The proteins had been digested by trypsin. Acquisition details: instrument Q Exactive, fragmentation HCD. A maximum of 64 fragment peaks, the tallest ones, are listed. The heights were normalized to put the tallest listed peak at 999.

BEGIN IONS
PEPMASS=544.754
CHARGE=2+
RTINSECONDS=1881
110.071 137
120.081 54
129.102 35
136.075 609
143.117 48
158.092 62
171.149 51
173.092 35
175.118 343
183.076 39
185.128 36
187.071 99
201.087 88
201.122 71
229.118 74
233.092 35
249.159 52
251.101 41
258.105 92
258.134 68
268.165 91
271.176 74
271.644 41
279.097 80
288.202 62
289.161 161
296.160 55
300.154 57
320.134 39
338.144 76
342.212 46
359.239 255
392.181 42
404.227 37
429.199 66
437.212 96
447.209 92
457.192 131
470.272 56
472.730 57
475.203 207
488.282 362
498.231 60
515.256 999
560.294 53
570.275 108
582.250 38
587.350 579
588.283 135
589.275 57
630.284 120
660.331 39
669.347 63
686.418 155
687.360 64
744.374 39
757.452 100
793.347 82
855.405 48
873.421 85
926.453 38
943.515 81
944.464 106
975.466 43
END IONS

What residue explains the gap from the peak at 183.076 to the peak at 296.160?
A gap of 113.084 fits leucine or isoleucine (L/I), residue mass 113.084.

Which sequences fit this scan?
* [Gln->pyro-Glu]-QAIYDPENR | confident

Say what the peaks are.
Y immonium (136.075); y1-NH3 (158.092); y1 (175.118); b2 (183.076); y4++ (258.134); a3 (268.165); y2 (289.161); b3 (296.160); IYD internal (392.181); y4-NH3 (498.231); y4 (515.256); y5 (630.284); y6 (793.347)

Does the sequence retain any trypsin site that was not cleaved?
No site was missed.

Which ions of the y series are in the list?
y1, y2, y4, y5 and y6.

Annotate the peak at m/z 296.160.
m/z: 296.160 | Ion: b3 | Description: the first 3 residues (QAI), charge 1+

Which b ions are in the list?
b2 and b3.